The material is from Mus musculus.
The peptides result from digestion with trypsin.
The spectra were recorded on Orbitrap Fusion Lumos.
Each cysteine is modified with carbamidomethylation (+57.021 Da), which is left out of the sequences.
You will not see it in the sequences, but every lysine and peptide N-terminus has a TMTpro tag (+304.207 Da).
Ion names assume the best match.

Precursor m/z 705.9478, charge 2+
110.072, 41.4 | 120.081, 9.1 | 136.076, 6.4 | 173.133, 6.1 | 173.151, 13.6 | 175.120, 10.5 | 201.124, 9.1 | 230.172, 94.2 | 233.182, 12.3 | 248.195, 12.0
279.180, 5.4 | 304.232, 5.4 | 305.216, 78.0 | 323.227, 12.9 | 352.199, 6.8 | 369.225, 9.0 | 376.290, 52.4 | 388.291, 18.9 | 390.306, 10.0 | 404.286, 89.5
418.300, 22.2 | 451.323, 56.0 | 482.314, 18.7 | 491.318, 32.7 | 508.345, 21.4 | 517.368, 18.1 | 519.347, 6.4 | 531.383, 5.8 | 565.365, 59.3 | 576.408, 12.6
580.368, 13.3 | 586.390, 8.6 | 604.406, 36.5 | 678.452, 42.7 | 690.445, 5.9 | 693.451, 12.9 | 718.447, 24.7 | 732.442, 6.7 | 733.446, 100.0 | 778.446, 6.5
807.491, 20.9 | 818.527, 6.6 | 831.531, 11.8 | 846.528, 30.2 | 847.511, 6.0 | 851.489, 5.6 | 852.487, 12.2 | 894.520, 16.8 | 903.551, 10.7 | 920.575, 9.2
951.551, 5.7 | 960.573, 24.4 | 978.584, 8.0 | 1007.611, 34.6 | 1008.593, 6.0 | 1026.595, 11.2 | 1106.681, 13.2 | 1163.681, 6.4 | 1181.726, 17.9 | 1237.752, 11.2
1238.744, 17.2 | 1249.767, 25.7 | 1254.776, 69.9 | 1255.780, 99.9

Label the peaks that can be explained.
451.32: y1 | 508.35: y2 | 565.37: y3 | 678.45: y4 | 807.49: y5 | 920.58: y6 | 1007.61: y7 | 404.29: b1 | 491.32: b2 | 604.41: b3 | 733.45: b4 | 846.53: b5 | 903.55: b6 | 960.57: b7 | 586.39: b3-H2O | 376.29: a1 | 576.41: a3 | 201.12: SL internal | 305.22: intact tag

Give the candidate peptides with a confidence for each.
VSLELGGK (prob. 99%)